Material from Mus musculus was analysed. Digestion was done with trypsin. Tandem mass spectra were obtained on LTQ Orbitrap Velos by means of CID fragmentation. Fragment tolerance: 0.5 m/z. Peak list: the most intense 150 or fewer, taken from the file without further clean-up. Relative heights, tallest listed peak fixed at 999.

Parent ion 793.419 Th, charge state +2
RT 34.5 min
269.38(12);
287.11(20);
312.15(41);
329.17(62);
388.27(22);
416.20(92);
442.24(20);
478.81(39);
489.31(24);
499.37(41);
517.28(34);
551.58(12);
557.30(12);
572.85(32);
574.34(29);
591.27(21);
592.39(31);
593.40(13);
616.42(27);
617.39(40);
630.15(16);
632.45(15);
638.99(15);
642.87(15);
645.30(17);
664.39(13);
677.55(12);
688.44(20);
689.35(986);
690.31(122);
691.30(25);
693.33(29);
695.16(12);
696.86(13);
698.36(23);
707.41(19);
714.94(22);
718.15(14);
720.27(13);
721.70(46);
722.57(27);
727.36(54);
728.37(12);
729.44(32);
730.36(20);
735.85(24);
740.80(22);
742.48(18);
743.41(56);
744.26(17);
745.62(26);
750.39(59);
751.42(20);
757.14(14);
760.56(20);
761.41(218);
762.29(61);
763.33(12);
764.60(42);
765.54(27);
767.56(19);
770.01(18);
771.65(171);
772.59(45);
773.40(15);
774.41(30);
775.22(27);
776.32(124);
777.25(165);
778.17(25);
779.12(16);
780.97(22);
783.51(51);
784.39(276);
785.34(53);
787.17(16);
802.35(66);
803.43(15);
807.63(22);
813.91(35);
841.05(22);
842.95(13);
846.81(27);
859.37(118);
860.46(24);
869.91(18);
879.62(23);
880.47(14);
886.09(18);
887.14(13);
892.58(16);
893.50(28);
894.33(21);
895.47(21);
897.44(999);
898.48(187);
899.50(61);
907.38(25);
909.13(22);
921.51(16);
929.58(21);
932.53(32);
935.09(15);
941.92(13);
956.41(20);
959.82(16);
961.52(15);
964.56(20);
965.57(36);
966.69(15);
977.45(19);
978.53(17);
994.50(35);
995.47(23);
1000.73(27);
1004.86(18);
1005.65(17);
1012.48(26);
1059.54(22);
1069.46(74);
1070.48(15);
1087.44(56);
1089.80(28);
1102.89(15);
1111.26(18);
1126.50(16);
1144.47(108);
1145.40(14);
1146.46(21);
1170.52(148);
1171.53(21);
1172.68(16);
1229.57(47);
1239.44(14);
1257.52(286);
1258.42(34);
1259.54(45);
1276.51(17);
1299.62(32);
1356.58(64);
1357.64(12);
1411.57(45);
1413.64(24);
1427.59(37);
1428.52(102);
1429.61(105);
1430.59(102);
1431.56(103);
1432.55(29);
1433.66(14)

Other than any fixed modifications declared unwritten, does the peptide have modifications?
Yes. What should be reported: a TMT 6/10/11-plex tag on the N-terminus.

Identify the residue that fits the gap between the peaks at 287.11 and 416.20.
Gap: 129.09 | Match: glutamate (E) | Residue mass: 129.04

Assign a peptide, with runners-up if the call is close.
(+229.16)-GETGDIGPMGLPGR 99%

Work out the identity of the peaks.
b1+	287.11
y3-NH3+	312.15
y3+	329.17
a2+	388.27
b2+	416.20
y4+	442.24
a3+	489.31
b3+	517.28
b4+	574.34
b5+	689.35
b5+ isotope	690.31
y7+	727.36
y7+ isotope	728.37
a6+	774.41
y8+ or b6-H2O+	784.39
b6+	802.35
b6+ isotope	803.43
b7+	859.37
b7+ isotope	860.46
y9+	897.44
y9+ isotope	898.48
b8+	956.41
y10-H2O+	994.50
y10+	1012.48
b9+	1087.44
b10+	1144.47
b10+ isotope	1145.40
y12+	1170.52
y12+ isotope	1171.53
a11+	1229.57
b11+	1257.52
b11+ isotope	1258.42
y13+	1299.62
b13+	1411.57

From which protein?
Collagen alpha-3(VI) chain (Col6a3, E9PWQ3), residues 2168 to 2181.

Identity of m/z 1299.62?
At m/z 1299.62: y13+, corresponding to the last 13 residues (ETGDIGPMGLPGR), charge 1+.